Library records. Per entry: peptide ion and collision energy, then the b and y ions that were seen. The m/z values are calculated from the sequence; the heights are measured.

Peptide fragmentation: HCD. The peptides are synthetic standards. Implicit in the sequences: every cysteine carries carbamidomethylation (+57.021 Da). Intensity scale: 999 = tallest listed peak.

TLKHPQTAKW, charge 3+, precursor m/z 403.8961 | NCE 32
205.097 <640> "y1+"
215.139 <179> "b2+"
333.192 <384> "y2+"
365.698 <538> "y6++"
403.730 <77> "b7++"
404.229 <256> "y3+"
434.227 <333> "y7++"
480.293 <205> "b4+"
498.275 <333> "y8++"
505.277 <333> "y4+"
554.817 <102> "y9++"
633.336 <205> "y5+"
730.388 <999> "y6+"
867.447 <154> "y7+"

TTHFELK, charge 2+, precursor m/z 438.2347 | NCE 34
147.113 <879> "y1+"
203.103 <200> "b2+"
260.197 <869> "y2+"
308.640 <30> "b5++"
337.187 <999> "y5++"
340.162 <440> "b3+"
387.711 <330> "y6++"
389.239 <200> "y3+"
487.230 <230> "b4+"
536.308 <799> "y4+"
616.273 <330> "b5+"
673.367 <639> "y5+"
729.357 <30> "b6+"
774.414 <100> "y6+"

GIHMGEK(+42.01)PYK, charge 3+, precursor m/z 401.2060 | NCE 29
147.113 <370> "y1+"
171.113 <10> "b2+"
204.118 <290> "y3++"
289.171 <50> "y4++"
308.172 <629> "b3+"
310.176 <529> "y2+"
313.142 <10> "b6++"
398.195 <50> "b7++"
407.229 <999> "y3+"
439.212 <200> "b4+"
496.234 <140> "b5+"
516.253 <70> "y8++"
577.334 <130> "y4+"
625.276 <340> "b6+"
763.398 <50> "y6+"
795.382 <60> "b7+"
894.439 <30> "y7+"

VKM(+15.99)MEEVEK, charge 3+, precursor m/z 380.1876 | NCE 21
147.113 <100> "y1+"
188.116 <20> "y3++"
228.171 <30> "b2+"
276.155 <80> "y2+"
318.148 <120> "b5++"
375.224 <200> "y3+"
382.669 <60> "b6++"
456.196 <40> "y7++"
504.266 <330> "y4+"
506.247 <50> "b4+"
520.244 <999> "y8++"
633.309 <120> "y5+"
635.289 <50> "b5+"
764.332 <90> "b6+"
911.385 <20> "y7+"

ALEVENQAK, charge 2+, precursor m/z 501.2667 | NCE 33
147.113 <90> "y1+"
185.128 <719> "b2+"
218.150 <130> "y2+"
314.171 <190> "b3+"
344.685 <20> "y6++"
346.208 <110> "y3+"
413.239 <10> "b4+"
460.251 <370> "y4+"
465.748 <10> "y8++"
589.294 <599> "y5+"
688.362 <769> "y6+"
817.405 <999> "y7+"
930.489 <30> "y8+"

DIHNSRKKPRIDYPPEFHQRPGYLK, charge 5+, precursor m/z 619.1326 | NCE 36
147.113 <999> "y1+"
229.118 <102> "b2+"
260.197 <230> "y2+"
362.180 <51> "b6++"
366.177 <179> "b3+"
382.545 <26> "y9+++"
411.571 <410> "b10+++"
449.265 <77> "b11+++"
487.608 <410> "b12+++"
490.275 <51> "b8++"
499.780 <230> "y8++"
541.962 <179> "b13+++"
573.314 <256> "y9++"
574.313 <461> "b14+++"
577.334 <154> "y5+"
606.664 <26> "b15+++"
616.852 <640> "b10++"
637.836 <26> "y10++"
649.678 <51> "b16+++"
673.394 <128> "b11++"
686.362 <230> "y11++"
730.908 <333> "b12++"
733.436 <154> "y6+"
734.888 <230> "y12++"
790.434 <51> "y19+++"
812.439 <230> "b13++"
816.420 <102> "y13++"
851.448 <102> "b7+"
860.966 <102> "b14++"
861.494 <230> "y7+"
890.465 <77> "b22+++"
930.476 <26> "y15++"
944.820 <26> "b23+++"
974.013 <154> "b16++"
998.553 <77> "y8+"
1047.548 <26> "b17++"

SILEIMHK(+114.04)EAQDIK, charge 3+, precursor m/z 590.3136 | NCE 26
147.113 <20> "y1+"
201.123 <140> "b2+"
260.197 <70> "y2+"
314.207 <20> "b3+"
443.250 <10> "b4+"
541.783 <30> "y8++"
574.320 <10> "y5+"
607.303 <60> "y9++"
663.845 <100> "y10++"
703.362 <10> "y6+"
728.367 <220> "y11++"
755.372 <40> "b12++"
784.909 <999> "y12++"
841.451 <20> "y13++"